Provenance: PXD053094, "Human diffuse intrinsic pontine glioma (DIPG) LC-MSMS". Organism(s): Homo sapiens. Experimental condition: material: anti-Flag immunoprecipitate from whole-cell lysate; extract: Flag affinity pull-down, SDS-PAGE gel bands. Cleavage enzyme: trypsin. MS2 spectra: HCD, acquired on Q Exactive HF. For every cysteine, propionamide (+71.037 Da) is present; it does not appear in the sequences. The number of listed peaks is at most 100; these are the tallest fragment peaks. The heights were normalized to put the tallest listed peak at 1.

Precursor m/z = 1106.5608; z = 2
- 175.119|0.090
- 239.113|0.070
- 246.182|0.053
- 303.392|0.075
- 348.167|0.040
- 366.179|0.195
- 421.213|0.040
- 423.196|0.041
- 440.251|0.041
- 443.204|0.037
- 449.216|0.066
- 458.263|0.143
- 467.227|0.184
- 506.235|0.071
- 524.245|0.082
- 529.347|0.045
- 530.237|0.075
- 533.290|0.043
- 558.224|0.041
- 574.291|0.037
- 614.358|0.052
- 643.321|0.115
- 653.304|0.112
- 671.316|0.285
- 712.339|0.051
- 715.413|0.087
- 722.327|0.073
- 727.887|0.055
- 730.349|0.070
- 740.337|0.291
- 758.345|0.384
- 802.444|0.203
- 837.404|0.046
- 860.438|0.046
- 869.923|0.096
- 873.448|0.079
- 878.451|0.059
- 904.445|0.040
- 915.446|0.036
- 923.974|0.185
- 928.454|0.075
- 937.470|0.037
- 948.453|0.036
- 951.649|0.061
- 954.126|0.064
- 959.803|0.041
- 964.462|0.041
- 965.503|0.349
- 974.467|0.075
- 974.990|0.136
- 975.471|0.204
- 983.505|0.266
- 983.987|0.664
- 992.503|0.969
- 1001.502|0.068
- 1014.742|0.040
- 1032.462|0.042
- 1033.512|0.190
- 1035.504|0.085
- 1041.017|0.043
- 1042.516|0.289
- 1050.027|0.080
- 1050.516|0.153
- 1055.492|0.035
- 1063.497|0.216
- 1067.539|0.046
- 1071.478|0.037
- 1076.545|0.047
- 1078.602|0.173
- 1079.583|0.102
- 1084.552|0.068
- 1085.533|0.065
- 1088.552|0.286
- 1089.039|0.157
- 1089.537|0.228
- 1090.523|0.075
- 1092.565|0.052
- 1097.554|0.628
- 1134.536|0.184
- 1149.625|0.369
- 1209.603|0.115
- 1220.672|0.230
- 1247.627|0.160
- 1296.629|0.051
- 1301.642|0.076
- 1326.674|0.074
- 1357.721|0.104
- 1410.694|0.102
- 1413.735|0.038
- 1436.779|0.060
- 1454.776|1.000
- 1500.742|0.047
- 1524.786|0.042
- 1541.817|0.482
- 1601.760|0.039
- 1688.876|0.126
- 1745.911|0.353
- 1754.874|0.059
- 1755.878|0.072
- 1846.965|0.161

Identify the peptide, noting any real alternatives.
IDHTGFSPHAAIYSTRPDVK
How sure: confident

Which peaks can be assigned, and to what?
1454.776 = y13, 992.503 = y18^2, 983.987 = b18^2, 1097.554 = prec-18^2, 1541.817 = y14, 758.345 = b7, 1149.625 = y10, 1745.911 = y16, 965.503 = y8, 740.337 = b7-18, 671.316 = b6, 983.505 = y18-18^2, 1220.672 = y11, 1063.497 = b10, 975.471 = b18-17^2, 802.444 = y7, 366.179 = b3, 1033.512 = b19^2, 923.974 = y17^2, 467.227 = b4, 1134.536 = b11, 1078.602 = y9, 1846.965 = y17, 1247.627 = b12, 458.263 = y4, 1688.876 = y15, 643.321 = a6, 653.304 = b6-18, 1357.721 = y12, 1410.694 = b13, 715.413 = y6, 1035.504 = a10, 524.245 = b5, 1050.027 = y19^2, 873.448 = y16^2, 974.467 = b9-18, 1755.878 = b16 13C, 506.235 = b5-18, 730.349 = a7, 239.113 = HT internal, 449.216 = b4-18, 1436.779 = y13-18, 1754.874 = b16, 727.887 = y13^2, 246.182 = y2, 614.358 = y5, 837.404 = b8-18, 1041.017 = y19-18^2, 1524.786 = y14-17, 440.251 = y4-18, 348.167 = b3-18, 443.204 = HTGF internal, 915.446 = y17-17^2

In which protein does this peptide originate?
Gamma-adducin (ADD3, Q9UEY8), residues 208 to 227.

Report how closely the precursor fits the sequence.
That is an error of -0.1 ppm, since the calculated m/z is 1106.5609.